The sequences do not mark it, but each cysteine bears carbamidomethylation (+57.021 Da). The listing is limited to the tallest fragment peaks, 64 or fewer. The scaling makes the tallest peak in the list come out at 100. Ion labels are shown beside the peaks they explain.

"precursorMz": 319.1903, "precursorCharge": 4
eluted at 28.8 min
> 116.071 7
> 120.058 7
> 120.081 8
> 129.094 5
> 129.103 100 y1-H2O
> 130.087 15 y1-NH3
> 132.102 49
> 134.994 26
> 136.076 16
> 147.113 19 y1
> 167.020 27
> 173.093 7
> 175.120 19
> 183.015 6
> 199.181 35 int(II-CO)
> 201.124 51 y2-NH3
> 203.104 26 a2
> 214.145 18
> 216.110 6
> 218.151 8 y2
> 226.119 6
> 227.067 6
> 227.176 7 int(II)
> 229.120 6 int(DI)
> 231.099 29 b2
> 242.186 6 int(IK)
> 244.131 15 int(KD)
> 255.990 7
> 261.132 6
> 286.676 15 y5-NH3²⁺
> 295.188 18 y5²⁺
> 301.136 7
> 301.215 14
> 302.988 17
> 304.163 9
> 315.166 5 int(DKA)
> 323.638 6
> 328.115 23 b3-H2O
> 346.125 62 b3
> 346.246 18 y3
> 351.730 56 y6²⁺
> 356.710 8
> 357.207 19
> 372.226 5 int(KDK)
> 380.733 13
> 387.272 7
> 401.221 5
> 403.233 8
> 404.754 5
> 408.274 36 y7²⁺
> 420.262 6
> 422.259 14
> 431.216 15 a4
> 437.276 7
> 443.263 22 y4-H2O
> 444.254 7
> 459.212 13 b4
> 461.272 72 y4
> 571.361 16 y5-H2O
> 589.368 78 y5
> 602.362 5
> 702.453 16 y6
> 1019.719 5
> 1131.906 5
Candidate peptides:
1) TEDIIIKDKAK [99%]
Monoisotopic mass: 1272.7289 Da
Organism: Homo sapiens
Order not fixed by the main ion series: T1-E2

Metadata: The biological source of the sample is Homo sapiens. Cleavage enzyme: trypsin. The spectra were recorded with HCD fragmentation.